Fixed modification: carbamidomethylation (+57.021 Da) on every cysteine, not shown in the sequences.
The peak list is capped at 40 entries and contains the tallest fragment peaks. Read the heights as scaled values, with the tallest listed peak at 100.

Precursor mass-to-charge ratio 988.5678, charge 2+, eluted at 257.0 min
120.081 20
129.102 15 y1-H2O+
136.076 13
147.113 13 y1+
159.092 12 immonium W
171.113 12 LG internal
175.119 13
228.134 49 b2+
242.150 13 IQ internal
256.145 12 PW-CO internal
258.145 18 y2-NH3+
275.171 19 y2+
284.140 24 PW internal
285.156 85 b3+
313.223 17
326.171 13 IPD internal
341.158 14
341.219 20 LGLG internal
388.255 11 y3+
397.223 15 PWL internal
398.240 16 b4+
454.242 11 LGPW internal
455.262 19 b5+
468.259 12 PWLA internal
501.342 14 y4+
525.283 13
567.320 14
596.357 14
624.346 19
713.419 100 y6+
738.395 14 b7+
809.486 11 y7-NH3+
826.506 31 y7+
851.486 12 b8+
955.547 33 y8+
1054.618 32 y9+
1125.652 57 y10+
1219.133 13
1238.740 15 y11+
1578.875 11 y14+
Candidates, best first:
1. [+43.0058]-ALGLGPWLAVEIPDLIQK (0.99)
Molecular formula: C93H150N22O25
Error: +3.4 ppm
Source protein: Ubiquitin-fold modifier-conjugating enzyme 1 (UFC1, Q9Y3C8)
Residues: 139-156
Species: Homo sapiens
Precursor neutral mass: 1975.121 Da

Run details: Origin (species): Homo sapiens. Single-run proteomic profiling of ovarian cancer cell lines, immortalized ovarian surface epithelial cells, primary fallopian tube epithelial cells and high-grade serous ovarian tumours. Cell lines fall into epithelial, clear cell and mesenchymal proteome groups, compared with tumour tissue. Conditions of this sample: material: cell line; strain: SNU119. Peptides were fragmented with HCD.